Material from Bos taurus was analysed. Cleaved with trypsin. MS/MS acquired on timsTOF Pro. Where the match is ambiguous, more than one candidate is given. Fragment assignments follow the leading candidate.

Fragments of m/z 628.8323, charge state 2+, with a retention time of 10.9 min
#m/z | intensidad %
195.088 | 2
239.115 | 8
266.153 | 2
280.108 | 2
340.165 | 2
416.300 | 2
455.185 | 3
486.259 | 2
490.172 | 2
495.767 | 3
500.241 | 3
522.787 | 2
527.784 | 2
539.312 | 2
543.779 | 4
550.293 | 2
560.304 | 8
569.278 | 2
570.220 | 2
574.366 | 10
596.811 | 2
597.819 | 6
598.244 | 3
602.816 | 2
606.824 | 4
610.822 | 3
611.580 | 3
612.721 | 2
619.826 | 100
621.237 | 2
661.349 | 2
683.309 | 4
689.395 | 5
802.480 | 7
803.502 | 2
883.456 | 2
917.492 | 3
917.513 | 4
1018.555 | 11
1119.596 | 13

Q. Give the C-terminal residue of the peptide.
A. R (arginine).

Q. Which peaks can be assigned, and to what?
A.
- 416.300: y3 +KIR
- 574.366: y5 +AS
- 689.395: y6 +D
- 802.480: y7 +L
- 917.513: y8 +D
- 1018.555: y9 +T
- 1119.596: y10 +T
- 560.304: y10²⁺
- 239.115: b2 +HT
- 340.165: b3 +T
- 455.185: b4 +D
- 683.309: b6 +LD
- 619.826: precursor-H2O²⁺

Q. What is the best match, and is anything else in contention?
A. HTTDLDASKIR [near certain]

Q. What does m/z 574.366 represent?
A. m/z 574.366 is due to y5, that is, the last 5 residues (ASKIR), charge 1+.

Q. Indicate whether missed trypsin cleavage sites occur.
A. 1 found, after K9.

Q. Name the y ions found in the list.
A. y3, y5, y6, y7, y8, y9 and y10.